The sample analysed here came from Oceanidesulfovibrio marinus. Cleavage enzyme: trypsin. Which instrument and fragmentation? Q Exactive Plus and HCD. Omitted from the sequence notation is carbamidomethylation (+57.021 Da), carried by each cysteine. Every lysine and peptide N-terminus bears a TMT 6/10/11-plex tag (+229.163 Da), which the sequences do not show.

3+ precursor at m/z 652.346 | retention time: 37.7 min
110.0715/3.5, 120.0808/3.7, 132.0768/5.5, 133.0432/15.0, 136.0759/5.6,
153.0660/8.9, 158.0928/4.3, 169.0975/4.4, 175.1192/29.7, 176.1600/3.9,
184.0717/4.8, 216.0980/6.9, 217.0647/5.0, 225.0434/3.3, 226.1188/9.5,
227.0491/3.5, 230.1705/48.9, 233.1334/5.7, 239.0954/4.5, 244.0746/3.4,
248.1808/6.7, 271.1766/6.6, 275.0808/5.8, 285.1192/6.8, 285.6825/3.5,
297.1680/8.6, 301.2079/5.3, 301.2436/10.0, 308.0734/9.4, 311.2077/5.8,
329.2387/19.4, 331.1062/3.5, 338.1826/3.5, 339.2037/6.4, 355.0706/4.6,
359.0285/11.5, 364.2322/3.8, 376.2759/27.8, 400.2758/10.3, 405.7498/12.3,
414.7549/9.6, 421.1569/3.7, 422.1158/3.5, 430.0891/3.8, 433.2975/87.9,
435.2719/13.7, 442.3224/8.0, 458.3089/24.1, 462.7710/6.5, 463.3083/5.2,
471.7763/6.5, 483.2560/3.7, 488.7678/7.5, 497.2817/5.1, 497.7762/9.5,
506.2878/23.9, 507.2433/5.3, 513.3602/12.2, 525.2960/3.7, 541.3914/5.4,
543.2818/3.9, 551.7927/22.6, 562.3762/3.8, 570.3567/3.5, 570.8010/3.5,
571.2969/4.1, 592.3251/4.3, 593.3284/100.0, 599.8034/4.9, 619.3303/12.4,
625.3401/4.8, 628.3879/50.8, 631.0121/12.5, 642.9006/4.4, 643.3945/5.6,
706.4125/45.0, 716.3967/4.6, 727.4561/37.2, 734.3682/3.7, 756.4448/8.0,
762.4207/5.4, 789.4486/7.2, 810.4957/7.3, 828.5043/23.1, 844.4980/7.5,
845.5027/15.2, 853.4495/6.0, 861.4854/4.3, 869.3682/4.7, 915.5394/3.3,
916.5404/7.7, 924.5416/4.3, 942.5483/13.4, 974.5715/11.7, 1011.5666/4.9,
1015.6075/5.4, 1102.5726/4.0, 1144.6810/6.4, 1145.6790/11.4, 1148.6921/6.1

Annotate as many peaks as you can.
376.28 y1; 433.30 y2; 593.33 y3; 297.17 y3²⁺; 706.41 y4; 853.45 y5; 507.24 y6²⁺; 301.21 b1; 400.28 b2; 513.36 b3; 628.39 b4; 727.46 b5; 828.50 b6; 942.55 b7; 1102.57 b8; 789.45 y5-CH4SO; 810.50 b6-H2O; 924.54 b7-H2O; 631.01 prec-CH4SO³⁺; 216.10 int(TN); 275.08 int(NC); 308.07 int(CM[+15.9949]); 421.16 int(CM[+15.9949]L); 422.12 int(NCM[+15.9949]); 133.04 immonium C(cam); 230.17 intact tag

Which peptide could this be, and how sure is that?
AVLDVTNCM[+15.9949]LCGK
Assignment confidence: confident
Looks chimeric with: VLVTSDAVLR (2+, m/z 651.41): 175.12 y1; 442.32 b2; 458.31 y4; 541.39 b3; 844.50 b6; 915.54 b7